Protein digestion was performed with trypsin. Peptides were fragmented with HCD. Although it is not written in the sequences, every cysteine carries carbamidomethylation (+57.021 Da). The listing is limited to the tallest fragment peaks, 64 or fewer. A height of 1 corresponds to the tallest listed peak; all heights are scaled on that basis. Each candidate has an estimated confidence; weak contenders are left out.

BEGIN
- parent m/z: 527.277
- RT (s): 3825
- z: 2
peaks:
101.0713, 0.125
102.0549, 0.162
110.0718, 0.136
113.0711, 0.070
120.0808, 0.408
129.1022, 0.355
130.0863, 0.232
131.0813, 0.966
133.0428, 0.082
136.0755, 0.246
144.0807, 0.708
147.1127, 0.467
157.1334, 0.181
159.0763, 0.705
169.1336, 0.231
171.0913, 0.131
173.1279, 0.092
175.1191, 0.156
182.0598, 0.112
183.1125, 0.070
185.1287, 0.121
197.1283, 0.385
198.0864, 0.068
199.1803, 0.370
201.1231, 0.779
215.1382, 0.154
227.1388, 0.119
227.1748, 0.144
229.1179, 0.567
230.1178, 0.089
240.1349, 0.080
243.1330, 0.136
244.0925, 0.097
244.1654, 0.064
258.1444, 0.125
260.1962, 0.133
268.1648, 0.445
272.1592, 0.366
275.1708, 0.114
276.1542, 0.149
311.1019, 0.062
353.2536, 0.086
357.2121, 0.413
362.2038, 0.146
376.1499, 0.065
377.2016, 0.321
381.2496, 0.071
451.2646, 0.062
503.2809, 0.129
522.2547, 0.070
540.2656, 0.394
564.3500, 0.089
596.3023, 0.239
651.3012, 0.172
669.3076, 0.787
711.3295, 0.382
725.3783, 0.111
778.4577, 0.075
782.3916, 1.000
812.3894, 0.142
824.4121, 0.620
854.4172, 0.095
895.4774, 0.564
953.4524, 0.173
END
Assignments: E immonium 102.0549; y1-H2O 129.1022; y1-NH3 130.0863; a2 131.0813; Y immonium 136.0755; y1 147.1127; internal AL-CO 157.1334; b2 159.0763; internal AL 185.1287; internal LL-CO 199.1803; internal LE-CO 215.1382; internal LL 227.1748; internal LE 243.1330; a3 244.1654; y2-H2O 258.1444; b3 272.1592; y2 276.1542; y3 377.2016; y4-H2O 522.2547; y4 540.2656; y5-H2O 651.3012; y5 669.3076; y6 782.3916; y7 895.4774
First choice: SALLEYTEK (confidence 99%)
Formula: C47H76N10O17; Monoisotopic mass: 1052.5390 Da; Bonds covered: 7 of 8; Measured neutral mass: 1052.539 Da; Peptide ends: one end was not made by the enzyme; Order taken from the database: S1-A2